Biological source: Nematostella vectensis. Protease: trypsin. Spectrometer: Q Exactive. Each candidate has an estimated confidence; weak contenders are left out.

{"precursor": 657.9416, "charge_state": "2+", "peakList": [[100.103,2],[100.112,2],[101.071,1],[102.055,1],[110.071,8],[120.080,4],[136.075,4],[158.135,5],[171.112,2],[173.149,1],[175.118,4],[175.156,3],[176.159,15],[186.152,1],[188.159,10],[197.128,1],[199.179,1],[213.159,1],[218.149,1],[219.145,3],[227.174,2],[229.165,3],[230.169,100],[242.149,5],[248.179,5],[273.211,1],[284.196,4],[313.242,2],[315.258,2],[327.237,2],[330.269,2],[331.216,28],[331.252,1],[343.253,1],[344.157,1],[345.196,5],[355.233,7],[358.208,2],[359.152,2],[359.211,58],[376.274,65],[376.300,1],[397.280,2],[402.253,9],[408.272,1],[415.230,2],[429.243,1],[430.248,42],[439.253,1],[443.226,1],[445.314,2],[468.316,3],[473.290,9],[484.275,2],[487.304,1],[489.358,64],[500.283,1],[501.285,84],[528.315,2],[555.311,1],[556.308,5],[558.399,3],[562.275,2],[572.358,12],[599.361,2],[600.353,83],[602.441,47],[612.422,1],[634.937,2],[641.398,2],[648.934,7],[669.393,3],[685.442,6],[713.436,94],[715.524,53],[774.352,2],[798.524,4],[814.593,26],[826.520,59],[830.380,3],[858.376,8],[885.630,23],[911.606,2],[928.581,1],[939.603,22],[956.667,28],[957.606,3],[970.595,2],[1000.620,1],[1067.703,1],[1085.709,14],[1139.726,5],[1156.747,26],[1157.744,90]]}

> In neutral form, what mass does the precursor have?
The calculation (m/z − 1.00728) × 2 returns 1313.869 Da.

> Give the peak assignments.
102.055 (imm E) | 171.112 (AV internal) | 199.179 (LI-CO internal) | 213.159 (VL internal) | 227.174 (LI internal) | 230.169 (tag ion) | 242.149 (AAV internal) | 284.196 (AVL internal) | 331.216 (a1) | 355.233 (AAVL internal) | 359.211 (b1) | 376.274 (y1) | 397.280 (AVLI internal) | 402.253 (a2) | 430.248 (b2) | 473.290 (a3) | 489.358 (y2) | 501.285 (b3) | 572.358 (a4) | 600.353 (b4) | 602.441 (y3) | 648.934 (precursor-H2O^2) | 685.442 (a5) | 713.436 (b5) | 715.524 (y4) | 798.524 (a6) | 814.593 (y5) | 826.520 (b6) | 885.630 (y6) | 911.606 (a7) | 939.603 (b7) | 956.667 (y7)

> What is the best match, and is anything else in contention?
[TMT6plex]-EAAVLILK[TMT6plex]
Match confidence: 99%
Close rivals: -